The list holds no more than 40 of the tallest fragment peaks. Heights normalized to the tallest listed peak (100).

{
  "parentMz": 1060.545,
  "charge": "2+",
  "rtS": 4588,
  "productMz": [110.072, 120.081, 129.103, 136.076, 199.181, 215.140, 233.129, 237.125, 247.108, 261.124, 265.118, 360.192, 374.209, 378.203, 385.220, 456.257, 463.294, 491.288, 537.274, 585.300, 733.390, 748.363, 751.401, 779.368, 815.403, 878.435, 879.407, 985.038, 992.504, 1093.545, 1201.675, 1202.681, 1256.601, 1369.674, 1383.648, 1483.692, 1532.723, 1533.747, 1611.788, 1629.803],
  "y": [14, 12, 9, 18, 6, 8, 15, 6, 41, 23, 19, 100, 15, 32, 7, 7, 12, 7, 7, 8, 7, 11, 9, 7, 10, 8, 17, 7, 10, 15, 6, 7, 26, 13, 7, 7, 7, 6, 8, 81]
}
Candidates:
  YTLLPYLYTLMYEAHTK (high, 99%)
Molecular formula: C102H150N20O27S
Calculated monoisotopic mass: 2119.0700 Da
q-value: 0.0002
Protein: Sucrase-isomaltase, intestinal (si, A0AC58HWA7)
Protein positions: 1570-1586
Neutral mass: 2119.075 Da
Fragment assignments: {"y_3": 385.220, "y_4": 456.257, "y_5": 585.300, "y_6": 748.363, "y_7": 879.407, "y_9": 1093.545, "y_10": 1256.601, "y_11": 1369.674, "y_13": 1629.803, "y_13++": 815.403, "b_2": 265.118, "b_3": 378.203, "b_4": 491.288, "b_6": 751.401, "y_1-H2O": 129.103, "y_13-H2O": 1611.788, "b_2-H2O": 247.108, "b_3-H2O": 360.192, "b_6-H2O": 733.390, "a_2": 237.125, "a_4": 463.294, "int TL": 215.140, "int PY-CO": 233.129, "int PY": 261.124, "int LPY": 374.209, "int PYLY": 537.274, "imm. H": 110.072, "imm. Y": 136.076}

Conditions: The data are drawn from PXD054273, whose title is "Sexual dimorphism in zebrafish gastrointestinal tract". Species sampled: Danio rerio. Sample conditions: material: gastrointestinal tract. Protein cleavage by trypsin. Data were collected with HCD fragmentation on Q Exactive HF.